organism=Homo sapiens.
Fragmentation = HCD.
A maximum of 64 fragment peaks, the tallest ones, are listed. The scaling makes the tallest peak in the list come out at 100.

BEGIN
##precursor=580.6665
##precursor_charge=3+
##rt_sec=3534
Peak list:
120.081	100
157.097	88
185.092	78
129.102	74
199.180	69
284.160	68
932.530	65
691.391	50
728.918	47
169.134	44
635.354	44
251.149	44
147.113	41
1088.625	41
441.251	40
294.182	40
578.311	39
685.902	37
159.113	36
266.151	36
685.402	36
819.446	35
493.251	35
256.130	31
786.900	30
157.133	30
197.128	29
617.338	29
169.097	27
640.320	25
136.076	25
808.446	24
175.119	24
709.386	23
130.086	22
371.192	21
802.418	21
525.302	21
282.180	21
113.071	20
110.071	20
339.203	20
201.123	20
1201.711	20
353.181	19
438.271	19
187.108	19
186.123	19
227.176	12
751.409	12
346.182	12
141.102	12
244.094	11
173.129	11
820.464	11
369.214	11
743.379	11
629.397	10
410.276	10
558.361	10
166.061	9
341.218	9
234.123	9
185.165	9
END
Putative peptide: SPVSPALGVLQLHFFK
How sure: 0.98
PTMs: none; Theoretical neutral mass: 1738.9770 Da; Mass error: +0.4 ppm; Matched intensity: 73%; Backbone bonds with an ion: 13 of 15; Species: Homo sapiens; Measured neutral mass: 1738.978 Da; Residues the ladder does not order: S1-P2, P5-A6
Interpreted peaks: 110.071 immonium H, 120.081 immonium F, 129.102 y1-H2O, 130.086 y1-NH3, 141.102 int. PA-CO, 147.113 y1, 157.097 a2, 159.113 int. VS-CO, 169.097 int. PA, 169.134 int. PV-CO, 185.092 b2, 187.108 int. VS, 197.128 int. PV, 251.149 int. LH, 256.130 int. SPA, 266.151 b3-H2O, 282.180 int. PAL, 284.160 b3, 294.182 y2, 339.203 int. PALG, 341.218 int. VLQ, 353.181 b4-H2O, 369.214 int. SPAL, 371.192 b4, 438.271 int. PALGV, 441.251 y3, 578.311 y4, 685.402 y12++, 685.902 y12++ 13C, 691.391 y5, 709.386 b8, 728.918 y13++, 802.418 y6-NH3, 808.446 b9, 819.446 y6, 932.530 y7, 1088.625 y9, 1201.711 y10